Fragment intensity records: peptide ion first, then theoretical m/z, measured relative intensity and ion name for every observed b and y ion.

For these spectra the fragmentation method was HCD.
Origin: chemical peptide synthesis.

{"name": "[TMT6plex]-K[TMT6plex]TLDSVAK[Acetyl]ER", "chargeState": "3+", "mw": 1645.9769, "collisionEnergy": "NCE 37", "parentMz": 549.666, "peaks": {"175.119": [48, "y1"],"294.218": [14, "b1 2+"],"304.162": [3, "y2"],"344.742": [17, "b2 2+"],"401.284": [13, "b3 2+"],"458.797": [100, "b4 2+"],"474.267": [3, "y3"],"502.313": [30, "b5 2+"],"545.304": [17, "y4"],"551.847": [39, "b6 2+"],"587.366": [36, "b7 2+"],"644.373": [6, "y5"],"672.419": [13, "b8 2+"],"731.405": [51, "y6"],"736.940": [17, "b9 2+"],"846.432": [15, "y7"],"916.587": [3, "b4"],"959.516": [5, "y8"],"1003.619": [2, "b5"],"1060.563": [9, "y9"],"1102.687": [2, "b6"],"1173.724": [2, "b7"]}}

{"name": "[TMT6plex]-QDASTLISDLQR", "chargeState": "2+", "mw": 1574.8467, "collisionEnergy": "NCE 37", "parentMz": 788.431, "peaks": {"175.119": [51, "y1"],"303.178": [7, "y2"],"358.229": [28, "b1"],"416.262": [100, "y3"],"473.256": [68, "b2"],"531.289": [5, "y4"],"544.293": [16, "b3"],"618.321": [10, "y5"],"631.325": [18, "b4"],"731.405": [9, "y6"],"732.373": [38, "b5"],"844.489": [8, "y7"],"845.457": [47, "b6"],"945.536": [6, "y8"],"958.541": [21, "b7"],"1032.568": [14, "y9"],"1045.573": [4, "b8"],"1103.605": [44, "y10"],"1160.600": [40, "b9"],"1218.632": [21, "y11"],"1273.684": [4, "b10"]}}

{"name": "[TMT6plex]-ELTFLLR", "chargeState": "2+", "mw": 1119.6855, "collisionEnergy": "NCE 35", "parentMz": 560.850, "peaks": {"175.119": [100, "y1"],"288.203": [5, "y2"],"359.213": [20, "b1"],"401.287": [2, "y3"],"472.297": [8, "b2"],"548.355": [2, "y4"],"573.345": [13, "b3"],"649.403": [3, "y5"],"720.413": [22, "b4"],"762.487": [7, "y6"],"833.497": [21, "b5"],"946.581": [7, "b6"]}}

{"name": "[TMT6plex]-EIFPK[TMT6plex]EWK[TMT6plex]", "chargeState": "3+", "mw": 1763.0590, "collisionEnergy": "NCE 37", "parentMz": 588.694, "peaks": {"359.213": [68, "b1"],"376.276": [43, "y1"],"472.297": [55, "b2"],"537.342": [10, "b5 2+"],"562.355": [46, "y2"],"573.358": [100, "y5 2+"],"601.863": [29, "b6 2+"],"619.365": [57, "b3"],"646.892": [52, "y6 2+"],"691.398": [23, "y3"],"694.903": [10, "b7 2+"],"703.434": [32, "y7 2+"],"1145.708": [22, "y5"]}}

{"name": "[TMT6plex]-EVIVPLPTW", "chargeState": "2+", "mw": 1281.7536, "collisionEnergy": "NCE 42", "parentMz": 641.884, "peaks": {"205.097": [12, "y1"],"306.145": [21, "y2"],"359.213": [26, "b1"],"403.198": [10, "y3"],"458.281": [66, "b2"],"571.365": [100, "b3"],"670.434": [94, "b4"],"767.486": [7, "b5"],"880.570": [7, "b6"]}}

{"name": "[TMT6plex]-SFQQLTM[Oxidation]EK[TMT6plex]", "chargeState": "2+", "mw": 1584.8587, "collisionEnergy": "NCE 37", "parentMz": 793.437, "peaks": {"317.202": [60, "b1"],"376.276": [56, "y1"],"464.271": [43, "b2"],"505.318": [29, "y2"],"592.329": [68, "b3"],"652.354": [5, "y3"],"720.388": [100, "b4"],"753.401": [19, "y4"],"833.472": [51, "b5"],"866.485": [3, "y5"],"934.520": [38, "b6"],"1122.603": [3, "y7"],"1210.598": [3, "b8"]}}

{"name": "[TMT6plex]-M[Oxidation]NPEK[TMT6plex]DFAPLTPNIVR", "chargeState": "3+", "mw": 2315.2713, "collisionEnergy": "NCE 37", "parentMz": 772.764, "peaks": {"175.119": [73, "y1"],"274.187": [9, "y2"],"377.206": [9, "b1"],"387.271": [6, "y3"],"491.249": [9, "b2"],"595.318": [30, "b6 2+"],"598.367": [39, "y5"],"668.852": [12, "b7 2+"],"699.415": [21, "y6"],"704.371": [27, "b8 2+"],"800.475": [21, "y12 2+"],"809.439": [6, "b10 2+"],"812.499": [9, "y7"],"859.963": [6, "b11 2+"],"864.996": [3, "y13 2+"],"909.552": [100, "y8"],"913.522": [48, "y14 2+"],"965.511": [6, "b13 2+"],"970.544": [30, "y15 2+"],"980.589": [30, "y9"],"1127.657": [52, "y10"],"1189.629": [3, "b6"],"1242.684": [12, "y11"]}}

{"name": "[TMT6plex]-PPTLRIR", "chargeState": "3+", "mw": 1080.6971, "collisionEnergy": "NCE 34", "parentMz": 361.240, "peaks": {"144.605": [1, "y2 2+"],"175.119": [100, "y1"],"222.656": [3, "y3 2+"],"279.198": [9, "y4 2+"],"288.203": [46, "y2"],"327.223": [48, "b1"],"329.722": [2, "y5 2+"],"378.248": [35, "y6 2+"],"397.758": [62, "b5 2+"],"444.304": [5, "y3"],"525.323": [41, "b3"],"557.388": [4, "y4"],"638.407": [8, "b4"],"658.436": [5, "y5"],"755.489": [36, "y6"]}}

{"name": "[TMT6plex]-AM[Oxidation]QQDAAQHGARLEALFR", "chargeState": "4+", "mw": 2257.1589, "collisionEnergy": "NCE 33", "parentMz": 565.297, "peaks": {"175.119": [13, "y1"],"301.207": [16, "b1"],"390.556": [13, "y10 3+"],"448.243": [52, "b2"],"456.921": [12, "y12 3+"],"480.600": [37, "y13 3+"],"488.290": [5, "y8 2+"],"506.309": [10, "y4"],"516.801": [56, "y9 2+"],"518.943": [6, "y14 3+"],"576.301": [40, "b3"],"585.331": [100, "y10 2+"],"649.360": [57, "y11 2+"],"684.878": [86, "y12 2+"],"704.360": [6, "b4"],"720.397": [69, "y13 2+"],"777.910": [95, "y14 2+"],"819.387": [16, "b5"],"841.940": [15, "y15 2+"],"890.424": [6, "b6"],"1089.520": [3, "b8"]}}